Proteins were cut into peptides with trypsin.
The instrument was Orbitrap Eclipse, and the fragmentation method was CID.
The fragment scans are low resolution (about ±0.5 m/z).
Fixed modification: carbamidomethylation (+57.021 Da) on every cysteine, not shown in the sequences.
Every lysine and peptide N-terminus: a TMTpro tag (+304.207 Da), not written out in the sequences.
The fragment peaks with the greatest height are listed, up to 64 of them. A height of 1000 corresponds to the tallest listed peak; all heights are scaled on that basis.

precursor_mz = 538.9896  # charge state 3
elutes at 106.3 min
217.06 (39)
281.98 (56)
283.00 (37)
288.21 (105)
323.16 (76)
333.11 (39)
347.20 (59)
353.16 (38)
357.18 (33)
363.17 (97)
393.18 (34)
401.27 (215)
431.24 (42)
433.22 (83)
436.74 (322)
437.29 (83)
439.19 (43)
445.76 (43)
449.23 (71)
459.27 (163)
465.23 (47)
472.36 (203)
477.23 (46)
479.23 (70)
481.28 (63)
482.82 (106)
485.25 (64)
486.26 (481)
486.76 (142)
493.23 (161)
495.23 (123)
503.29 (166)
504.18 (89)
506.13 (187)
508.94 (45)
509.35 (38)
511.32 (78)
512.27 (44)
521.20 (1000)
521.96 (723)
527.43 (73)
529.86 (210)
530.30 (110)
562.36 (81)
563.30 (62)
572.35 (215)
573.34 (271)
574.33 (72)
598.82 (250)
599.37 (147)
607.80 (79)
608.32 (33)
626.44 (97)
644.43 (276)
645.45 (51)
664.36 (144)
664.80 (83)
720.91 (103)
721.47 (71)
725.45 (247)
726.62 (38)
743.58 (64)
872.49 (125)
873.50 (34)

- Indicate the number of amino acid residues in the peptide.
  The peptide has 12 residues.

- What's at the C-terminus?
  The residue is arginine (R).

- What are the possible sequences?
  SAVYFVATALLR - very strong

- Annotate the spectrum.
  y(2) 288.21 | y(3) 401.27 | b(5)^2+ or y(8)-18^2+ 436.74 | y(8)^2+ 445.76 | y(4) 472.36 | b(6)^2+ 486.26 | y(9)^2+ 527.43 | b(3) 562.36 | b(8)^2+ 572.35 | y(5) 573.34 | y(5) 13C 574.33 | b(9)-18^2+ 598.82 | b(9)^2+ 607.80 | y(6)-18 626.44 | y(6) 644.43 | y(6) 13C 645.45 | b(10)^2+ 664.36 | b(11)^2+ 720.91 | b(4) 725.45 | b(4) 13C 726.62 | y(7) 743.58 | b(5) 872.49